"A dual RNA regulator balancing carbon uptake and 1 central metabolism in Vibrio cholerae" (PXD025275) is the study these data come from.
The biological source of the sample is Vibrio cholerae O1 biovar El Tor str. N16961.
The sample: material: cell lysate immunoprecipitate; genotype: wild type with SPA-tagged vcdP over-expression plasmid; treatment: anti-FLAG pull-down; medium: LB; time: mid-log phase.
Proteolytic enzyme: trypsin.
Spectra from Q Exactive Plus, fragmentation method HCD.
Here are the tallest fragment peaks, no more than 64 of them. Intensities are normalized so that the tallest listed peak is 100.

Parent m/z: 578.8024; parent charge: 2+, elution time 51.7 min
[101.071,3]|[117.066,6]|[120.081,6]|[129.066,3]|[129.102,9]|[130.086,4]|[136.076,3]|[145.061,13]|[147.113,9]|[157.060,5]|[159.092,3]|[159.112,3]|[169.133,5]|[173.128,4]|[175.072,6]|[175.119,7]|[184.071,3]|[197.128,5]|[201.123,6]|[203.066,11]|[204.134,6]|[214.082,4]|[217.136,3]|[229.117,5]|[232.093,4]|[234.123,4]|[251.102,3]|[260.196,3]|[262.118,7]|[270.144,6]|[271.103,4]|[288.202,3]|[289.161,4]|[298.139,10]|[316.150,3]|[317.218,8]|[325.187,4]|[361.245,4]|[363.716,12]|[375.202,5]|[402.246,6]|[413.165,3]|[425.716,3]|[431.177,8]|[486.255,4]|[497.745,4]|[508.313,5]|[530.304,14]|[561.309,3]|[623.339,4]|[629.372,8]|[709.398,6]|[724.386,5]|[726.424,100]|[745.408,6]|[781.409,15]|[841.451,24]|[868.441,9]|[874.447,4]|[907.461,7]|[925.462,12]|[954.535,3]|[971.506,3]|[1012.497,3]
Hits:
* N[Deamidated]SLDPVQINR (0.98)
Modifications: deamidation on N1; Formula: C48H81N15O18; Explained intensity: 56%; Cleavages seen: 8 of 9; Stretches of unproven order: N1-S2
Fragment assignments: imm. Q 101.071, int(PV-CO) 169.133, int(SL-CO) 173.128, a(2) 175.072, y(1) 175.119, int(PV) 197.128, int(SL) 201.123, b(2) 203.066, int(LD) 229.117, y(2) 289.161, b(3)-H2O 298.139, b(3) 316.150, int(PVQ) 325.187, y(6)++ 363.716, y(3) 402.246, b(4)-H2O 413.165, b(4) 431.177, y(4) 530.304, y(5) 629.372, y(6)-NH3 709.398, y(6) 726.424, y(7) 841.451, b(8) 868.441, y(8) 954.535